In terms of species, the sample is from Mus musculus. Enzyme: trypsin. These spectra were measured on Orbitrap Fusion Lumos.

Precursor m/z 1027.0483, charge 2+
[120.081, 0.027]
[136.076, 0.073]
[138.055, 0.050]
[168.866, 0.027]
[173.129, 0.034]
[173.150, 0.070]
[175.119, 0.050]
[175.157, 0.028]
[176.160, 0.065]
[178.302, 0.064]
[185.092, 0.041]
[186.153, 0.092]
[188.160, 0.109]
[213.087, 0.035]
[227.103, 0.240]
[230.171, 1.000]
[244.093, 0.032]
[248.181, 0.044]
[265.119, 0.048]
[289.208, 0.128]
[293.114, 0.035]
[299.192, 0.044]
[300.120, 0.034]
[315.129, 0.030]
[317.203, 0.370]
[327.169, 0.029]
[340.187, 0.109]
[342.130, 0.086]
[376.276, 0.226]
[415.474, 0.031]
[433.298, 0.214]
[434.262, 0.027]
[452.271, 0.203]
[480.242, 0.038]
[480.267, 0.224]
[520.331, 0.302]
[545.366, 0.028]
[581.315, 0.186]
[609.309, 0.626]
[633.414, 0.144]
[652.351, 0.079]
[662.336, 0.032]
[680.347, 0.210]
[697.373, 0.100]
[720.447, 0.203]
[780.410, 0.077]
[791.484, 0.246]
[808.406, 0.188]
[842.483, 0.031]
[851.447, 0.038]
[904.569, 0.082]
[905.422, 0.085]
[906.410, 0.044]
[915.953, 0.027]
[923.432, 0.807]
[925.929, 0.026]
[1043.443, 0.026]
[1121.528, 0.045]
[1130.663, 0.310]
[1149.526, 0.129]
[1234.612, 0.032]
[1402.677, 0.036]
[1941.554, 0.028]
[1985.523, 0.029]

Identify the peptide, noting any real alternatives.
[TMT6plex]-SYEAQDPEIASLSGK[TMT6plex] (prob. 99%)

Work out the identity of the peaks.
136.076 -> imm Y, 185.092 -> int. DP-CO, 213.087 -> int. DP, 227.103 -> int. PE, 230.171 -> cleaved tag, 244.093 -> int. QD, 265.119 -> int. YE-CO, 289.208 -> a1, 293.114 -> int. YE, 315.129 -> int. AQD, 317.203 -> b1, 340.187 -> int. PEI, 342.130 -> int. DPE, 376.276 -> y1, 433.298 -> y2, 452.271 -> a2, 480.267 -> b2, 520.331 -> y3, 581.315 -> a3, 609.309 -> b3, 633.414 -> y4, 652.351 -> a4, 662.336 -> b4-H2O, 680.347 -> b4, 720.447 -> y5, 780.410 -> a5, 791.484 -> y6, 808.406 -> b5, 904.569 -> y7, 905.422 -> b6-H2O, 906.410 -> b6-NH3, 923.432 -> b6, 1121.528 -> a8, 1130.663 -> y9, 1149.526 -> b8, 1402.677 -> b11-H2O

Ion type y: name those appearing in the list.
y1, y2, y3, y4, y5, y6, y7 and y9.